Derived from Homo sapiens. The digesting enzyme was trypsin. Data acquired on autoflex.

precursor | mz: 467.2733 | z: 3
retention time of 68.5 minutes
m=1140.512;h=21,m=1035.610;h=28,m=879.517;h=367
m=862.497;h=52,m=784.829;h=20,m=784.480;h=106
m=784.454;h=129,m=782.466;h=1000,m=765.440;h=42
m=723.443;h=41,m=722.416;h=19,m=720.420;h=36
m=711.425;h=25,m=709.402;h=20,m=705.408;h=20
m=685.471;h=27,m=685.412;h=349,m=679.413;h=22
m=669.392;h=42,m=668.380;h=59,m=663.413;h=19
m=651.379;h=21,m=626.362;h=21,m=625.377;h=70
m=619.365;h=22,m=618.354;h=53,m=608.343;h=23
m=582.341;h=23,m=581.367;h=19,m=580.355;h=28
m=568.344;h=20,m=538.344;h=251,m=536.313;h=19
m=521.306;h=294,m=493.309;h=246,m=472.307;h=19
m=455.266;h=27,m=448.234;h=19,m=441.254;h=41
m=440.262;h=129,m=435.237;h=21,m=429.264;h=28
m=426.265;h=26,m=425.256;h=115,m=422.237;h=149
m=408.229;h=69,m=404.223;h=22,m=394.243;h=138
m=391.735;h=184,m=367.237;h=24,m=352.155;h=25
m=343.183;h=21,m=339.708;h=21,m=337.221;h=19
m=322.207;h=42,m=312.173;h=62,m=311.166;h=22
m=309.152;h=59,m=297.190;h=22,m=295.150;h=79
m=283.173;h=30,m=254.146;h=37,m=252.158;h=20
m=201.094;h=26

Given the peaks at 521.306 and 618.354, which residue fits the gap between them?
The gap amounts to 97.048; the matching residue is proline (P) at residue mass 97.053.

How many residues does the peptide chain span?
Its length is 13 residues.

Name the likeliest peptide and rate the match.
PGLPGVPPFLLHR
Confidence in the match: 0.99

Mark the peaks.
782.466 y6, 879.517 y7, 685.412 y5, 521.306 b6, 538.344 y4, 493.309 a6, 391.735 y6++, 422.237 b5, 394.243 a5, 440.262 y7++, 425.256 y3, 295.150 y2-NH3, 408.229 y3-NH3, 312.173 y2, 668.380 y5-NH3, 618.354 b7, 765.440 y6-NH3, 1035.610 y9, 455.266 internal PPFL, 404.223 b5-H2O, 705.408 internal PPFLLH, 568.344 internal PPFLL

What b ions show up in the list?
b5, b6 and b7.

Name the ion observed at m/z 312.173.
m/z 312.173 is y2: the last 2 residues (HR), charge 1+.

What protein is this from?
Putative hydrolase DDAH2 (DDAH2, O95865), residues 225 to 237.